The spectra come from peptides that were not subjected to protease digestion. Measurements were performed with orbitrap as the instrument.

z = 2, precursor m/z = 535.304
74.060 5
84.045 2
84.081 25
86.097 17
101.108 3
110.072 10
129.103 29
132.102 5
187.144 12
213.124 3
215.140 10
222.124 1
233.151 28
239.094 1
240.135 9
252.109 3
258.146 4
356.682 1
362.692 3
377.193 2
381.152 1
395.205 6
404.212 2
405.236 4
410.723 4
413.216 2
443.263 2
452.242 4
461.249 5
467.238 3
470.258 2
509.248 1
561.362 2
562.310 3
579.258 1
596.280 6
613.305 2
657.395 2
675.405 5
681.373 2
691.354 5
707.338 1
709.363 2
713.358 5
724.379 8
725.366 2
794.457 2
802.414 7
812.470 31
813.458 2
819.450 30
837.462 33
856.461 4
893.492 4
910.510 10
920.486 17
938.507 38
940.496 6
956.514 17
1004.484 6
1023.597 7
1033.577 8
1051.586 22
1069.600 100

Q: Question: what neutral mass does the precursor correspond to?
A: 1068.593 Da, calculated as (m/z − 1.00728) × 2.

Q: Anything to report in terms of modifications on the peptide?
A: No, there is none to report.

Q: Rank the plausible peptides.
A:
* KEHNSKLTI [near certain, 99%]

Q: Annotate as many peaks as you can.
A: y1 = 132.102 | y2 = 233.151 | y5 = 561.362 | y6 = 675.405 | y7 = 812.470 | b2 = 258.146 | b3 = 395.205 | b4 = 509.248 | b5 = 596.280 | b6 = 724.379 | b6^2+ = 362.692 | b7 = 837.462 | b8 = 938.507 | y2-18 = 215.140 | y6-18 = 657.395 | y7-18 = 794.457 | b2-18 = 240.135 | b3-18 = 377.193 | b5-17 = 579.258 | b7-18 = 819.450 | b7-17^2+ = 410.723 | b8-17^2+ = 461.249 | a1 = 101.108 | a8 = 910.510 | precursor = 1069.600 | internal-HN = 252.109 | internal-EHN = 381.152 | internal-NSKL = 443.263 | internal-HNSK = 467.238 | imm T = 74.060 | imm E-18 = 84.045 | imm K-17 = 84.081 | imm L/I = 86.097 | imm H = 110.072

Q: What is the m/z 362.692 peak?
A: That's b6^2+ at m/z 362.692, in other words the first 6 residues (KEHNSK), charge 2+.

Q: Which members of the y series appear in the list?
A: y1, y2, y5, y6 and y7.